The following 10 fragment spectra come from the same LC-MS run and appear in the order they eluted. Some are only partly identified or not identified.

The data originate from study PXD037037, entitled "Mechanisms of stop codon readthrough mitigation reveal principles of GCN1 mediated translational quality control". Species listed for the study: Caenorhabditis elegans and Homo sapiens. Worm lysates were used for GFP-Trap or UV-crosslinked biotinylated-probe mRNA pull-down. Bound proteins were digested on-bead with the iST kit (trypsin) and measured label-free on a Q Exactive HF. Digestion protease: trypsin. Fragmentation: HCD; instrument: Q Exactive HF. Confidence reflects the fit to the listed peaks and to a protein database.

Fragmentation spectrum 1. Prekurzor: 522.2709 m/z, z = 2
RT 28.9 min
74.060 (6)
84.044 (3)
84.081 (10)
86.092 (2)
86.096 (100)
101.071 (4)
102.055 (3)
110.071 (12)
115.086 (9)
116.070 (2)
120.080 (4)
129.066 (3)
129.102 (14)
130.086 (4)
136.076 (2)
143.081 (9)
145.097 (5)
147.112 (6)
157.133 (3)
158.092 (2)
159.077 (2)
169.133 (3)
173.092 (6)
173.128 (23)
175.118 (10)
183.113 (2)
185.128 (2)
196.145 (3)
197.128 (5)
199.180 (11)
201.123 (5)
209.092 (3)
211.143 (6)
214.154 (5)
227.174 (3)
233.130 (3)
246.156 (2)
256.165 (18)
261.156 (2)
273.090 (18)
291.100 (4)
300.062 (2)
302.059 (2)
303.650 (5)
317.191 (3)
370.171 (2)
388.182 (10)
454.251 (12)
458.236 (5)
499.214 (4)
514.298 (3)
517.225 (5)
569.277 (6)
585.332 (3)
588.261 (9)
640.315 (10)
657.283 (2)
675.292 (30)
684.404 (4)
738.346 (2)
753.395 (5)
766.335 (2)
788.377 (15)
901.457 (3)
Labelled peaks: y1 (147.112) | y4 (388.182) | y5 (517.225) | y6 (588.261) | y7 (675.292) | y8 (788.377) | y9 (901.457) | b2 (143.081) | b3 (256.165) | y1-H2O (129.102) | y1-NH3 (130.086) | y4-H2O (370.171) | y5-H2O (499.214) | y7-H2O (657.283) | a2 (115.086) | int. AI-CO (157.133) | int. SA (159.077) | int. IS-CO (173.128) | int. IS-H2O (183.113) | int. AI (185.128) | int. II-CO (199.180) | int. IS (201.123) | int. II (227.174) | immonium E-H2O (84.044) | immonium K-NH3 (84.081) | immonium L/I (86.096) | immonium E (102.055)
Proposed peptides:
- AAIISAEGD(-h2o)SK: 75%
- AAIISAEGDS(-h2o)K: 15%
Precursor neutral mass: 1042.527 Da

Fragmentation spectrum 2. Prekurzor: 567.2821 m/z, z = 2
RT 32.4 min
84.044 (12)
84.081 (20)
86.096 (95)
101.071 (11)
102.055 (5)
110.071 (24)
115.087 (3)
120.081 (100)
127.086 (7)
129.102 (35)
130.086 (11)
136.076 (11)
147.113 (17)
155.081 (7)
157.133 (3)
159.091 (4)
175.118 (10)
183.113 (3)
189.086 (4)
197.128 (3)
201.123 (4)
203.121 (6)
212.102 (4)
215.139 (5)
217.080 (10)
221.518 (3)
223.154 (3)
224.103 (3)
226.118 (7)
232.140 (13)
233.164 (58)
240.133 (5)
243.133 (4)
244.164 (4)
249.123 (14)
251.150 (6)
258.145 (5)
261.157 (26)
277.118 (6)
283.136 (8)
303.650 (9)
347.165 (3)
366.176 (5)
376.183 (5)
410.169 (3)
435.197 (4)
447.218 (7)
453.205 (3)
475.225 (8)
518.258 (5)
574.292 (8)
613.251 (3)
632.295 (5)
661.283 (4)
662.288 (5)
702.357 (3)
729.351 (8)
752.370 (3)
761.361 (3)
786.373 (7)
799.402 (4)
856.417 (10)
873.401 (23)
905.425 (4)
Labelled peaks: y1 (147.113) | y3 (376.183) | y4 (447.218) | y5 (518.258) | y6 (632.295) | y7 (729.351) | y8 (786.373) | y9 (873.401) | b2 (261.157) | y1-H2O (129.102) | y1-NH3 (130.086) | a2 (233.164) | int. GP-CO (127.086) | int. GP (155.081) | int. PN (212.102) | immonium K-NH3 (84.081) | immonium L/I (86.096) | immonium F (120.081)
Proposed peptides:
- LFSGPNAANN(deam)K: 85%
- LFSGPNAAN(deam)NK: 10%
Mods: deamidation on N10; Precursor neutral mass: 1132.550 Da

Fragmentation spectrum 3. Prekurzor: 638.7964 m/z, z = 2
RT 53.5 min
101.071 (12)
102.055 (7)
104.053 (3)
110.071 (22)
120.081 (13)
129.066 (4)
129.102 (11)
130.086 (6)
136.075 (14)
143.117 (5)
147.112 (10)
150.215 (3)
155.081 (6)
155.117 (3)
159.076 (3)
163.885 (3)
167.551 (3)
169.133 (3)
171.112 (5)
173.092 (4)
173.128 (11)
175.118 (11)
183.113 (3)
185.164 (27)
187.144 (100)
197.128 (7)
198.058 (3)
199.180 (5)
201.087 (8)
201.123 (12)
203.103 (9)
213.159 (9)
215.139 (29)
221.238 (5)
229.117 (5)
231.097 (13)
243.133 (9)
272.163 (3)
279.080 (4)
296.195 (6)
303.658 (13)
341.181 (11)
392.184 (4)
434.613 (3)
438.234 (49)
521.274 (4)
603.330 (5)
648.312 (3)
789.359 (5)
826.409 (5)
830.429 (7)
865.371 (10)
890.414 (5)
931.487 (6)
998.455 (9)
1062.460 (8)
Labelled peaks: y1 (147.112) | y3 (341.181) | y4 (438.234) | y7 (789.359) | y8 (890.414) | y10 (1062.460) | b2 (215.139) | b3 (272.163) | y1-H2O (129.102) | y1-NH3 (130.086) | y5-CH4SO (521.274) | y8-CH4SO (826.409) | y10-CH4SO (998.455) | b2-H2O (197.128) | a2 (187.144) | int. LG-CO (143.117) | int. TG (159.076) | int. LG (171.112) | immonium M (104.053) | immonium F (120.081)
Proposed peptides:
- TLGDTGFM(ox)PPD(-h2o)K: 85%
Mods: oxidation on M8 and dehydration on D11; Precursor neutral mass: 1275.578 Da

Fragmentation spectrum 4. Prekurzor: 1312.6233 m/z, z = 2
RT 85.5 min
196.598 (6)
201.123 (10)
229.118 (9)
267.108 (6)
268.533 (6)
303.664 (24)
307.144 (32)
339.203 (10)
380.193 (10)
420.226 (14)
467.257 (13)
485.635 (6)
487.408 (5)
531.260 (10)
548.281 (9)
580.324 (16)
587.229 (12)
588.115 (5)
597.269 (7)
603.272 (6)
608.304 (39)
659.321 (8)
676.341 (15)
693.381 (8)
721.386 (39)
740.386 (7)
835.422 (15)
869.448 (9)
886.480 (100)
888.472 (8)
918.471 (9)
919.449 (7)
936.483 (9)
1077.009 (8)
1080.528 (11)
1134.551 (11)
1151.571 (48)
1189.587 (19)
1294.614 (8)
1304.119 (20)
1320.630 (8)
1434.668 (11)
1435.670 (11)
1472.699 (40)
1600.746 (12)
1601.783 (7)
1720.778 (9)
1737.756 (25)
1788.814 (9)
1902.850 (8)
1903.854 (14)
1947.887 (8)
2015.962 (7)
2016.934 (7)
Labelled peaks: y2 (307.144) | y3 (420.226) | y4 (548.281) | y5 (676.341) | y7 (886.480) | y10 (1189.587) | y13 (1472.699) | y15 (1600.746) | y17 (1788.814) | y18 (1902.850) | y19 (2015.962) | y20(2+) (1077.009) | b2 (229.118) | b5 (608.304) | b6 (721.386) | b7 (835.422) | b8 (936.483) | b10 (1080.528) | b11 (1151.571) | b14 (1434.668) | y4-NH3 (531.260) | y5-NH3 (659.321) | y7-NH3 (869.448) | b8-H2O (918.471) | b8-NH3 (919.449) | b11-NH3 (1134.551) | b17-NH3 (1720.778) | a2 (201.123) | int. EH (267.108) | int. PLQ (339.203) | int. IEH (380.193) | int. PLQQ (467.257) | int. PADTSD (587.229) | b14 isotope (1435.670) | y18 isotope (1903.854)
Proposed peptides:
- DIIEHLNTSGAPADTSDPLQQIC(cam)K via the M+1 peak: 90%
Mods: carbamidomethylation on C23; Precursor neutral mass: 2623.232 Da (M+1 peak)

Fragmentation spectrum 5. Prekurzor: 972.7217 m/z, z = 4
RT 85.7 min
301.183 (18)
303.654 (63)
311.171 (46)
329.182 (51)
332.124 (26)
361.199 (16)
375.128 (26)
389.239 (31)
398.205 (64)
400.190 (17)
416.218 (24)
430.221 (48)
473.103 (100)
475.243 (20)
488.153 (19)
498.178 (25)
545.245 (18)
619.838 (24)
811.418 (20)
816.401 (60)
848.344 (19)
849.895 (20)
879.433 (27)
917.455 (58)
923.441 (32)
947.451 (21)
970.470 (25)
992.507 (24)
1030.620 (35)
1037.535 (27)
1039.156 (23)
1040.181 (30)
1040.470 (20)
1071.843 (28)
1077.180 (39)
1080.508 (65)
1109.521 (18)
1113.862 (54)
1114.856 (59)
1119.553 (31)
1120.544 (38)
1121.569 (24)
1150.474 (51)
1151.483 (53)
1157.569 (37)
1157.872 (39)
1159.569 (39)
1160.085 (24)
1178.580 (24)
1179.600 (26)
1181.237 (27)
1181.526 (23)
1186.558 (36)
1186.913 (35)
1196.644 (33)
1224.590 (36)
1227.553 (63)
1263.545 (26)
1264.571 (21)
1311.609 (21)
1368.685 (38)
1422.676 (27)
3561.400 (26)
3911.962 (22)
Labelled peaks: y3 (389.239) | y8 (970.470) | y10 (1196.644) | y12 (1368.685) | y24(3+) (947.451) | y26(3+) (1039.156) | b3 (329.182) | b4 (416.218) | b28(3+) (1109.521) | y10-NH3 (1179.600) | b3-H2O (311.171) | b4-H2O (398.205) | a3 (301.183)
Proposed peptides:
- NTLSIQLC(cam)DTSQSLRENQQHYGDLLNHC(cam)AVLEK via the M+3 peak: 55%
- NTLSIQLC(cam)DTSQSLREN(deam)QQHYGDLLNHC(cam)AVLEK via the M+2 peak: 15%
Precursor neutral mass: 3886.858 Da (M+3 peak)

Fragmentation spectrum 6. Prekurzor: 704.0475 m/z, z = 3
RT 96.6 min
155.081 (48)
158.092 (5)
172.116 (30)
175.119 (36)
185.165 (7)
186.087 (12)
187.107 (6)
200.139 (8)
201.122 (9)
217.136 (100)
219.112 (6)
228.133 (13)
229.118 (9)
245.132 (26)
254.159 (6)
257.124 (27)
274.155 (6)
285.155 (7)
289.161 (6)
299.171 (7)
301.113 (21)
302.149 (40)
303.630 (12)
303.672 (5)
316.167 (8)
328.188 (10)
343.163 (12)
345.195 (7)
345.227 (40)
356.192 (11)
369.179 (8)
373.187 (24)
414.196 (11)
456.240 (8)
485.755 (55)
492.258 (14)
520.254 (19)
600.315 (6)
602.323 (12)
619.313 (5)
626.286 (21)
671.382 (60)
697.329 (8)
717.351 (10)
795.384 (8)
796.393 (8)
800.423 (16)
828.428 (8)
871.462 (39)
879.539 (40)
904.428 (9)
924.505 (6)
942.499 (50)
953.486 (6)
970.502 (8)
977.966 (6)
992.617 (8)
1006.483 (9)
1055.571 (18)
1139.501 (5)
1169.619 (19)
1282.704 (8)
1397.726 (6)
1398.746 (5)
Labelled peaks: y1 (175.119) | y2 (289.161) | y5 (671.382) | y6 (800.423) | y7 (871.462) | y8 (942.499) | y10 (1169.619) | y11 (1282.704) | y12 (1397.726) | b2 (245.132) | b3 (316.167) | b4 (373.187) | b6 (600.315) | b8 (828.428) | y1-NH3 (158.092) | a2 (217.136) | a4 (345.195) | precursor(2+) (1055.571) | int. GQ (186.087) | int. QV-CO (200.139) | int. LD-CO (201.122) | int. QV (228.133) | int. LD (229.118) | int. AGQ (257.124) | int. GQV (285.155) | int. NLA (299.171) | int. VLD (328.188) | int. DIN (343.163) | int. AGQV (356.192)
Proposed peptides:
- MIAGQVLDINLAAEPK(cm)VNR: 70%
Precursor neutral mass: 2109.121 Da

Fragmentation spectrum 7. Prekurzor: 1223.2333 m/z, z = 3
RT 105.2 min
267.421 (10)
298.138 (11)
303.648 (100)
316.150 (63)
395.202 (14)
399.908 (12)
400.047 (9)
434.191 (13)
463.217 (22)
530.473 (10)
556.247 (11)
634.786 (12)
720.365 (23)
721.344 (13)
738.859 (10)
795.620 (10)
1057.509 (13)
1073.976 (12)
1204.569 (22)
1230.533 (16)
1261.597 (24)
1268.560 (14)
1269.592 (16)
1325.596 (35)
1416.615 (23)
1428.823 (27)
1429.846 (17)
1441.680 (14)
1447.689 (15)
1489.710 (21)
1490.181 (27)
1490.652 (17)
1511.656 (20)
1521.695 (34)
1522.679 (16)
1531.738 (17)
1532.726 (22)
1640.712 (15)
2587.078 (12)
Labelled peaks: y3 (395.202) | y10 (1268.560) | y10(2+) (634.786) | y11 (1325.596) | y12 (1511.656) | y13 (1640.712) | y22(2+) (1230.533) | y28(2+) (1521.695) | b3 (316.150) | b4 (463.217) | y5-NH3(2+) (303.648) | y10-CH4SO (1204.569) | y11-CH4SO (1261.597) | b3-H2O (298.138)
Proposed peptides:
- SEVFYPGETVVHGPGEATAVEWGPNTWM(ox)VEYGR: 40%
Precursor neutral mass: 3666.678 Da

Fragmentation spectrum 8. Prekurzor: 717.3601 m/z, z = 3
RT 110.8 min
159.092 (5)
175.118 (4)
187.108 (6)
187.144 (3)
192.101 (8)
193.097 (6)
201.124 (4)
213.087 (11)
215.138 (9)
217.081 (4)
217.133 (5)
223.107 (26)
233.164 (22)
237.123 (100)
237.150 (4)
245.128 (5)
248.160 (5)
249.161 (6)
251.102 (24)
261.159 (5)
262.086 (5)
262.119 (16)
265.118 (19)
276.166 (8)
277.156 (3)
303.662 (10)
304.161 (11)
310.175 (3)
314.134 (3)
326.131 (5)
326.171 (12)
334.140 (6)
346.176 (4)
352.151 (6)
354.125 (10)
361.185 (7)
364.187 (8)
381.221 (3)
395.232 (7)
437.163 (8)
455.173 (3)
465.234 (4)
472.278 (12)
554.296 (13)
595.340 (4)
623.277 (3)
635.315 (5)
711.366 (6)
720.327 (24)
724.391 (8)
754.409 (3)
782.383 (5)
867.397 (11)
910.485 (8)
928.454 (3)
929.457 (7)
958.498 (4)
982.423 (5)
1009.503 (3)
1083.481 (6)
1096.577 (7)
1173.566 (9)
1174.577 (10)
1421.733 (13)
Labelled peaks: y2 (248.160) | y3 (395.232) | y5 (595.340) | y6 (724.391) | y7 (910.485) | y8 (1096.577) | y11 (1421.733) | y11(2+) (711.366) | b2 (265.118) | b3 (352.151) | b3-H2O (334.140) | a2 (237.123) | int. TPD (314.134) | int. PDL (326.171) | int. SYL-H2O (346.176) | int. SYL (364.187) | int. SYLT (465.234) | immonium W (159.092)
Proposed peptides:
- TYSYLTPDLWK(cm)ETVFTK: 75%
Precursor neutral mass: 2149.058 Da

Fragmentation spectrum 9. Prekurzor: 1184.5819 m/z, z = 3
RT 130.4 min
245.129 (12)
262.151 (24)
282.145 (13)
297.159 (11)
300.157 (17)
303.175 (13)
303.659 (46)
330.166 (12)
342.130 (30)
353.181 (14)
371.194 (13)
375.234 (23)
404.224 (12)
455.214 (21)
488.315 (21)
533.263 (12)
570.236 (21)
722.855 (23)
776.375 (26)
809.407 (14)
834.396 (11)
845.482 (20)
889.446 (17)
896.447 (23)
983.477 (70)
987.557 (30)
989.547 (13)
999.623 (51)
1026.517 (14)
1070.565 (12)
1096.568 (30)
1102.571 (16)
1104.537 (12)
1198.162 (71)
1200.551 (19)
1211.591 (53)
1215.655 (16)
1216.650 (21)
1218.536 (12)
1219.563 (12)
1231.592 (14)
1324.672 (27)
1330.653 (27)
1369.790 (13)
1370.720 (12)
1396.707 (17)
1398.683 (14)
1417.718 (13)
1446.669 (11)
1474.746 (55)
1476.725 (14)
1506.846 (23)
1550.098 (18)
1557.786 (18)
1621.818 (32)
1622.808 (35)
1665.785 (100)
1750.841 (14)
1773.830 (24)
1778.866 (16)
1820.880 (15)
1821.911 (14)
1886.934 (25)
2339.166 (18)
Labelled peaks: y3 (404.224) | y4 (533.263) | y6 (809.407) | y7 (896.447) | y8 (983.477) | y9 (1096.568) | y10 (1211.591) | y11 (1324.672) | y14 (1665.785) | y15 (1778.866) | b9 (1102.571) | b10 (1231.592) | b11 (1330.653) | b12(2+) (722.855) | b13 (1557.786) | b15 (1773.830) | b16 (1886.934) | y13-NH3(2+) (776.375) | int. ISE (330.166) | int. PDE (342.130) | int. IEQ-H2O (353.181) | int. IEQ (371.194) | int. ELPD (455.214) | int. PDEID (570.236)
Proposed peptides:
- ILN(deam)DVQDRFEVNISELPDEIDISSYIEQTR: 65%
- ILNDVQ(deam)DRFEVNISELPDEIDISSYIEQTR: 20%
Precursor neutral mass: 3550.724 Da

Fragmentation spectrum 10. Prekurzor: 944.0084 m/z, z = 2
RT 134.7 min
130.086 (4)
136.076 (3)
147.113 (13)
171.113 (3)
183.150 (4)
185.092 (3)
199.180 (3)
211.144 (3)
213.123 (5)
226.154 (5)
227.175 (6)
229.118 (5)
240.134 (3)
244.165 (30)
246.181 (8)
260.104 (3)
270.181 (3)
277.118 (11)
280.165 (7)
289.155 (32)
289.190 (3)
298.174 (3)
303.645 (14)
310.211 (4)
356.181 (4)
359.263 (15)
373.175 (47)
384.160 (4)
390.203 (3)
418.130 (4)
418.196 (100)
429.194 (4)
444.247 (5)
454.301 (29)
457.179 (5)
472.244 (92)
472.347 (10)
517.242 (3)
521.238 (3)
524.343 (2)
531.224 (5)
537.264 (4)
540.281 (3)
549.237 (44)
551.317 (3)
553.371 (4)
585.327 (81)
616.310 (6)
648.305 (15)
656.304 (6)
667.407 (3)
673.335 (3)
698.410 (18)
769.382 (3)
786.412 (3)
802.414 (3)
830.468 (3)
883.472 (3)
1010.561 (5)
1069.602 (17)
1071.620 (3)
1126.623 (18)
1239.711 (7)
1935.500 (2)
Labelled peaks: y1 (147.113) | y2 (244.165) | y4 (454.301) | y5 (553.371) | y6 (667.407) | y7 (830.468) | y10 (1069.602) | y11 (1126.623) | y12 (1239.711) | b2 (289.155) | b3 (418.196) | b4 (549.237) | b5 (648.305) | y1-NH3 (130.086) | y2-H2O (226.154) | b4-H2O (531.224) | a3 (390.203) | a4 (521.238) | int. LG (171.113) | int. PL-CO (183.150) | int. PL (211.144) | int. PAA (240.134) | int. VLG (270.181) | int. FE (277.118) | int. VPL (310.211) | int. PAAYN (517.242) | int. PAAYNV (616.310) | immonium Y (136.076)
Proposed peptides:
- (fo)-LFEMVLGPAAYNVPLPK: 90%
Mods: formylation on the N-terminus; Precursor neutral mass: 1886.002 Da